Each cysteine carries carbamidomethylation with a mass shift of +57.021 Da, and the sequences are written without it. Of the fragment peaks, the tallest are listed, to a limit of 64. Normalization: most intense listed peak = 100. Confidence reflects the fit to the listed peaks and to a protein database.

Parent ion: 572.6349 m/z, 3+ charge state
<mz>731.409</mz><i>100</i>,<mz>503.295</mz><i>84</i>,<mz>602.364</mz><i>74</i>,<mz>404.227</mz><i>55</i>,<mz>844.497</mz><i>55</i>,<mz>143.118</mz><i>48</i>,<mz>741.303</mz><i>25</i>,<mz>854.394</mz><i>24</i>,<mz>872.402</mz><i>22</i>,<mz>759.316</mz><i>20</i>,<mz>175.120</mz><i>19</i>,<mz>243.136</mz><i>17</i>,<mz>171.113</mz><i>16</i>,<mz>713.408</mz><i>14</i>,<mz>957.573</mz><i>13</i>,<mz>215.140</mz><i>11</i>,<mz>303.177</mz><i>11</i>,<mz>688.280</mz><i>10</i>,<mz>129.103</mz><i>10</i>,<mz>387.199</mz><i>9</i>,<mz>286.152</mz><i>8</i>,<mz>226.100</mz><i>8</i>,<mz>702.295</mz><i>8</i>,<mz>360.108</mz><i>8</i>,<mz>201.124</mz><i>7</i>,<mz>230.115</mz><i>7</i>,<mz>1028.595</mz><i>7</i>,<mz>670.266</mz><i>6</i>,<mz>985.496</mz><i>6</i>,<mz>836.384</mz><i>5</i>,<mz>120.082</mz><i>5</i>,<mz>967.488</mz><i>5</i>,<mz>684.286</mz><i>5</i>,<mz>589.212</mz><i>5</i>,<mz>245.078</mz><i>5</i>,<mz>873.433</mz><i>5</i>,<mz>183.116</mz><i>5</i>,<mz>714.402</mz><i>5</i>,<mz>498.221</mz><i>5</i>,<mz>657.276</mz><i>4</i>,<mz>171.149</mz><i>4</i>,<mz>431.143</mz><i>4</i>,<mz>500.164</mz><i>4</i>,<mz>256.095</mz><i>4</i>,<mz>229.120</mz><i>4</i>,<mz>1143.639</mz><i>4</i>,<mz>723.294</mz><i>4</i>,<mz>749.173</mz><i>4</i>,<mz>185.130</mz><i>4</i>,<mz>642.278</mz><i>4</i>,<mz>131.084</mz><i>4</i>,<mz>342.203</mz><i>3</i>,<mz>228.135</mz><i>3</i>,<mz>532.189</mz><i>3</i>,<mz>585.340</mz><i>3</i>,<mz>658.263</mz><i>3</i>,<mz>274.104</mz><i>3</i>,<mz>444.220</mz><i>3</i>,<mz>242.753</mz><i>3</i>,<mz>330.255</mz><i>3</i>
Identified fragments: {"143.118": "a2", "171.113": "b2", "175.120": "y1", "185.130": "internal-AI", "201.124": "internal-VT", "215.140": "internal-IE-CO", "228.135": "b3", "229.120": "internal-EV", "230.115": "internal-TQ", "243.136": "internal-IE", "245.078": "internal-DE", "256.095": "internal-GTD-H2O", "274.104": "internal-GTD", "286.152": "y2-NH3", "303.177": "y2", "342.203": "internal-IEV", "360.108": "internal-DED", "387.199": "y3-NH3", "404.227": "y3", "431.143": "internal-DEDA", "503.295": "y4", "585.340": "y5-NH3", "602.364": "y5", "670.266": "b7-H2O", "688.280": "b7", "731.409": "y6", "741.303": "b8-H2O", "759.316": "b8", "844.497": "y7", "854.394": "b9-H2O", "872.402": "b9", "957.573": "y8", "967.488": "b10-H2O", "985.496": "b10", "1143.639": "y10"}
Likeliest peptide: GLGTDEDAIIEVVTQR
Conf.: confident
Elemental formula: C72H122N20O28 | Theoretical neutral mass: 1714.8737 Da | Explained intensity: 84% | Backbone bonds with an ion: 12 of 15 | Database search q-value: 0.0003 | Protein match: Annexin (ANXA6, A0A6J0UY67) | Organism: Pogona vitticeps | Precursor neutral mass: 1714.883 Da

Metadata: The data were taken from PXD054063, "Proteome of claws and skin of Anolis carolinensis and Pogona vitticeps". The study covers Anolis carolinensis and Pogona vitticeps. The study tests whether genes linked to claws (hair keratin homologs and epidermal differentiation complex genes EDYM1 and EDCCs) are expressed as proteins in lizard claws. Claws or claw-bearing toes and skin of the green anole and bearded dragon were compared by shotgun proteomics. Sample conditions: material: back skin. Enzyme: trypsin. The spectra come from Orbitrap Exploris 480, and fragmentation was by HCD.